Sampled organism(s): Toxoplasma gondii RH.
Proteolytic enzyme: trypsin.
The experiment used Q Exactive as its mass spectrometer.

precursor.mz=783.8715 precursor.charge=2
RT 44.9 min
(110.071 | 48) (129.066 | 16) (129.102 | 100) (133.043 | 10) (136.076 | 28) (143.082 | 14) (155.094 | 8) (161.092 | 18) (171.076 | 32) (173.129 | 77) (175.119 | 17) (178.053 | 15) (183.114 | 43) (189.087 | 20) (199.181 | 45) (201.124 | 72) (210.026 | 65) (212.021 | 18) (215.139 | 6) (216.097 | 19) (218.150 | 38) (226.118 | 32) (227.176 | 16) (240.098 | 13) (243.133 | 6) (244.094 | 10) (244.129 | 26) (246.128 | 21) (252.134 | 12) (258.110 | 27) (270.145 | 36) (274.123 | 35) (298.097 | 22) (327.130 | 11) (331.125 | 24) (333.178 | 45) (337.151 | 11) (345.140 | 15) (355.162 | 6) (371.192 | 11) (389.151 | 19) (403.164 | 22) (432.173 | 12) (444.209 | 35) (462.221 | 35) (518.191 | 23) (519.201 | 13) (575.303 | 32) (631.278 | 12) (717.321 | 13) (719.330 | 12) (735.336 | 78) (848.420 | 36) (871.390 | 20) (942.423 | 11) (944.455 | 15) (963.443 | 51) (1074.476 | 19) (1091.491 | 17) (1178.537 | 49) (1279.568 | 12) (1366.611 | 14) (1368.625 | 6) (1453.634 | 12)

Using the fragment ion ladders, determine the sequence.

For precursor m/z 783.8715 and charge 2+: neutral mass 1565.728 Da.

y series, C-terminal residue first, counted from water plus a proton (19.018):
y2 218.150: +199.132 = possibly A + K
y3 333.178: +115.028 = D
y4 462.221: +129.043 = E
y5 575.303: +113.082 = L/I
y6 735.336: +160.033 = C(+57.02)
y7 848.420: +113.084 = L/I
y8 963.443: +115.023 = D
y9 1091.491: +128.048 = Q
y10 1178.537: +87.046 = S
y11 1279.568: +101.031 = T
y12 1366.611: +87.043 = S
y13 1453.634: +87.023 = S
Delta mass, final y ion to intact peptide (MH+): 113.10 = L/I

b series from the N-terminal end, starting value H+ (1.007):
b2 201.124: +200.117 = possibly L/I + S, or T + V
b? 719.330: +518.206 = a gap, not read here

What the steps support is LSSTSQDLC[Carbamidomethyl]LED(199.132 Da); they leave the rest open. Mass does not tell L from I, so L stands for either.

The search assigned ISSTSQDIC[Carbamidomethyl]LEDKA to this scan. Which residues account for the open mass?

199.132 = KA (calculated 199.132)
Peptide mass: 1565.724 Da (calculated).

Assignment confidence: 99%
Fragment ions: immonium C(cam) = 133.043; internal-ST-CO = 161.092; internal-ST-H2O = 171.076; a2 = 173.129; b2-H2O = 183.114; internal-ST = 189.087; b2 = 201.124; internal-LE-CO = 215.139; internal-SQ = 216.097; y2 = 218.150; internal-LE = 243.133; internal-QD = 244.094; internal-DK = 244.129; internal-IC[Carbamidomethyl]-CO = 246.128; b3-H2O = 270.145; internal-IC[Carbamidomethyl] = 274.123; internal-SQD = 331.125; y3 = 333.178; b4-H2O = 371.192; internal-DIC[Carbamidomethyl] = 389.151; internal-C[Carbamidomethyl]LE = 403.164; internal-TSQD = 432.173; y4-H2O = 444.209; y4 = 462.221; internal-C[Carbamidomethyl]LED = 518.191; y5 = 575.303; y6-H2O = 717.321; b7 = 719.330; y6 = 735.336; y7 = 848.420; y8 = 963.443; y9-NH3 = 1074.476; y9 = 1091.491; y10 = 1178.537; y11 = 1279.568; y12 = 1366.611; y13 = 1453.634